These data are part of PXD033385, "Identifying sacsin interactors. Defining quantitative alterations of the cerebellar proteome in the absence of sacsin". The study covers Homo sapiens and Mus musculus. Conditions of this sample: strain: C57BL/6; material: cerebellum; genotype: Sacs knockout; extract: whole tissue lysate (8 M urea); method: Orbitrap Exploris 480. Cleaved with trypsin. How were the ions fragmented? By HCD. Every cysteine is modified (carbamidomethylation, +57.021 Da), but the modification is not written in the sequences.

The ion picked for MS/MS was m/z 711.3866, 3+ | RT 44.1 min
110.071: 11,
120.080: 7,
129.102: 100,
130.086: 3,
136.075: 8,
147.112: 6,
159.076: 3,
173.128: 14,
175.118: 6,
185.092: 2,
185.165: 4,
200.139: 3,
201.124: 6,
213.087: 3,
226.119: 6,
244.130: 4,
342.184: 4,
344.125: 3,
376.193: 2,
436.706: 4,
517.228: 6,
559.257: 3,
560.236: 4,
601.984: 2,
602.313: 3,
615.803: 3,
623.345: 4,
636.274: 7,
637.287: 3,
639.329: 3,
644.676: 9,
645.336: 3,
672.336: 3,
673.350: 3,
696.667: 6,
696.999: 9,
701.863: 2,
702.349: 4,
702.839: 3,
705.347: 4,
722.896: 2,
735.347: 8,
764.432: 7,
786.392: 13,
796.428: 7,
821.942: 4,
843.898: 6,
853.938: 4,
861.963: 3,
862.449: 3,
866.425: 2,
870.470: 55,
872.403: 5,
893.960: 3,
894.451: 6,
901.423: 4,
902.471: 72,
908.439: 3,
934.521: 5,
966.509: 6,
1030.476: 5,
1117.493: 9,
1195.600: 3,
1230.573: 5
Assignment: SLKPDFVLIRQHAFSM(+15.99)AR
ID confidence: fairly confident, 90%
Formula: C96H154N28O25S
Calculated monoisotopic mass: 2131.1361 Da
Cleavages seen: 8 of 17
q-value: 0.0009
Neutral mass: 2131.138 Da
Stretches of unproven order: S1-L2, L8-S15, M16-A17
Fragment annotation:
  902.471 y15++
  870.470 b15++
  173.128 a2
  110.071 imm H
  644.676 y16+++
  120.080 imm F
  796.428 y13++
  764.432 y13-CH4SO++
  175.118 y1
  966.509 y16++
  201.124 b2
  934.521 y16-CH4SO++
  853.938 y14++
  821.942 y14-CH4SO++
  861.963 b15-NH3++
  673.350 y11++
  893.960 y15-NH3++
  601.984 y15+++
  722.896 y12++